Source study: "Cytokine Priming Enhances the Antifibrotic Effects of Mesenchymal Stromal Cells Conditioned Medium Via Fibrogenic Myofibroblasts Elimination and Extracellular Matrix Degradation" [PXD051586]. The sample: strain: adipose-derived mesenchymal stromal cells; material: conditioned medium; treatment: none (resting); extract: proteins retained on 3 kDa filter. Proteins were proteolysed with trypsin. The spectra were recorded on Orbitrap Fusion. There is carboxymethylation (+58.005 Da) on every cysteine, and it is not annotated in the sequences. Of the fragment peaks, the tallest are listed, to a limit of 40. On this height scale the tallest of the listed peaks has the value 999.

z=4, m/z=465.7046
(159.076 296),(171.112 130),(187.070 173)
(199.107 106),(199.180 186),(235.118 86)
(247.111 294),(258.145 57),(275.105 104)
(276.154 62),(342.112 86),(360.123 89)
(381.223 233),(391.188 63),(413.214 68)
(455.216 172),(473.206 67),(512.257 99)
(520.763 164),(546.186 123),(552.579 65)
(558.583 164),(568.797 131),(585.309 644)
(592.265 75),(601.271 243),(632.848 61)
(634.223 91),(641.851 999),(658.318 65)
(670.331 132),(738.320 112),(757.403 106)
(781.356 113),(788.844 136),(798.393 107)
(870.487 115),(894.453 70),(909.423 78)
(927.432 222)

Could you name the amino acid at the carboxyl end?
It is lysine (K).

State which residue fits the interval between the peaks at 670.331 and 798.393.
The observed gap, 128.062, agrees with the residue mass of glutamine (Q), 128.059.

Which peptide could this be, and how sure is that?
{"GEPTCLCIEQCKPHK": "99%"}

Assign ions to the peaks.
159.076 a2 | 171.112 internal-PT-28 | 187.070 b2 | 199.107 internal-PT | 235.118 internal-PH | 247.111 internal-CL-28 | 275.105 internal-CL | 342.112 internal-PTC-18 | 360.123 internal-PTC | 381.223 y3 | 391.188 y6-17(2+) | 455.216 y7-18(2+) | 473.206 internal-PTCL | 520.763 y8(2+) | 546.186 b5 | 558.583 y13(3+) | 592.265 y9-18(2+) | 601.271 y9(2+) | 634.223 internal-PTCLC | 670.331 y5 | 738.320 y11(2+) | 788.844 y12(2+) | 798.393 y6 | 909.423 y7-18 | 927.432 y7

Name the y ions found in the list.
y3, y5, y6, y7, y8, y9, y11, y12 and y13.

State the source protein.
Follistatin-related protein 1 (FSTL1, Q12841), residues 48 to 62.

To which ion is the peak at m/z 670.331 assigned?
m/z 670.331: y5, the last 5 residues (CKPHK), charge 1+.